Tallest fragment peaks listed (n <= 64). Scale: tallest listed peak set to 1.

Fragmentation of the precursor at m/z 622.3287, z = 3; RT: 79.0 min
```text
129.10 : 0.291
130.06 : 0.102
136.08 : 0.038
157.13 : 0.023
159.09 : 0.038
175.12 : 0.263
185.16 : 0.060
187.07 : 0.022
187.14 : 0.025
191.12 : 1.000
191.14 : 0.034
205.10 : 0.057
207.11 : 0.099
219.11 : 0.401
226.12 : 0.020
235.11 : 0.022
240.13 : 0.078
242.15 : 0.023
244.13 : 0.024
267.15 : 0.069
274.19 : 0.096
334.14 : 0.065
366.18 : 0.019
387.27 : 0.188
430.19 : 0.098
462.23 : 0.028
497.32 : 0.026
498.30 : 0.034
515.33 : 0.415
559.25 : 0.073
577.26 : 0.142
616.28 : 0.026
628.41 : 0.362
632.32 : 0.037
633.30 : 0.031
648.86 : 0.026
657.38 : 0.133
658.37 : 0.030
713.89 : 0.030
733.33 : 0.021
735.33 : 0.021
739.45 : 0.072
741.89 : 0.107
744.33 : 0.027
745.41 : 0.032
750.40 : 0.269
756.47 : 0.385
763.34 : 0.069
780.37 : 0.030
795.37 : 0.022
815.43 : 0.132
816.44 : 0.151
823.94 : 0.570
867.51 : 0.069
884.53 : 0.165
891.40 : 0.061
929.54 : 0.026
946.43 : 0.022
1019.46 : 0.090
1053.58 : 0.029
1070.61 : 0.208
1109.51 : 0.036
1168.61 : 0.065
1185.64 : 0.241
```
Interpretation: AFFGEKDWQQLQLVR
Confidence in the match: 0.99
Mods: none; Elemental formula: C87H129N23O23; Precursor mass error: +0.6 ppm; Share of listed intensity explained: 77%; Backbone bonds with an ion: 12 of 14; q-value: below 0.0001; Order not shown by the fragments: A1-F2, G4-E5
Peak annotations: {"imm W": 159.09, "y1": 175.12, "internal GE": 187.07, "a2": 191.12, "internal FG": 205.10, "b2": 219.11, "internal QL": 242.15, "internal KD": 244.13, "y2": 274.19, "internal FGE": 334.14, "b3": 366.18, "y3": 387.27, "internal GEKD": 430.19, "internal FGEK": 462.23, "y4-18": 497.32, "y4-17": 498.30, "y4": 515.33, "internal EKDW": 559.25, "y5": 628.41, "y10-17^2": 648.86, "y10^2": 657.38, "y6-17": 739.45, "y12-17^2": 741.89, "y12^2": 750.40, "y6": 756.47, "b7": 795.37, "y13-17^2": 815.43, "y13^2": 823.94, "y7-17": 867.51, "y7": 884.53, "y8-17": 1053.58, "y8": 1070.61, "b9": 1109.51, "y9-17": 1168.61, "y9": 1185.64}

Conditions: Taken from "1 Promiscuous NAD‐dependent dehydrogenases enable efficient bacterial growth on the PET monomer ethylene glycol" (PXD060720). Source organism: Paracoccus denitrificans SD1. Recorded for this sample: material: cells. The proteins were cleaved with trypsin. Fragmentation: HCD; instrument: Orbitrap Exploris 480.